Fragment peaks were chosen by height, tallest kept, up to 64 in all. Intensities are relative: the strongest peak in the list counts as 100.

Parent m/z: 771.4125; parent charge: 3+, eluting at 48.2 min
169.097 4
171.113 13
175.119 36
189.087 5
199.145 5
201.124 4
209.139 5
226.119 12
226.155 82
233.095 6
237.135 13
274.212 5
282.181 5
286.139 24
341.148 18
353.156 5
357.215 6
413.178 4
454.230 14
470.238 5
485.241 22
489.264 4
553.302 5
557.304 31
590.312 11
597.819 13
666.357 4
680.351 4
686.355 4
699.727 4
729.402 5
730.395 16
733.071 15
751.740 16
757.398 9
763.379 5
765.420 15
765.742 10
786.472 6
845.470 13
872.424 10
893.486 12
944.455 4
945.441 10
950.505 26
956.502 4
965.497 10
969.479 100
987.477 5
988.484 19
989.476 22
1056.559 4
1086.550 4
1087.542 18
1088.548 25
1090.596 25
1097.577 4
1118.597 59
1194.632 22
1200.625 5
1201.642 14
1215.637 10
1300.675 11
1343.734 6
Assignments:
PA internal: 169.097
AV internal: 171.113
y1: 175.119
a2: 189.087
VV internal: 199.145
GPA internal: 226.119
PK internal: 226.155
a3: 286.139
b4: 470.238
y8^2: 485.241
y5: 557.304
y10^2: 597.819
b6: 666.357
y6: 686.355
y20^3: 733.071
b7: 765.420
parent-NH3^3: 765.742
y7: 872.424
b8: 893.486
b9: 950.505
y8: 969.479
y20-NH3^2: 1090.596
y9: 1097.577
b11: 1118.597
y10: 1194.632
b12: 1215.637
b13: 1343.734
Interpretation: DTPRPVVQGPAPKPWEPAVDR
Probability: 99%
Other candidates: none found
Chemical formula: C104H162N30O30
Intensity explained: 63%
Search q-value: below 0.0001
Precursor neutral mass: 2311.216 Da

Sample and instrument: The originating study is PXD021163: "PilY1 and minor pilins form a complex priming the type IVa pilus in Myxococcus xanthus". Taxon: Myxococcus xanthus DK 1622. Sample conditions: strain: DK1622 derivative. The proteins underwent trypsin digestion. Acquired on Q Exactive.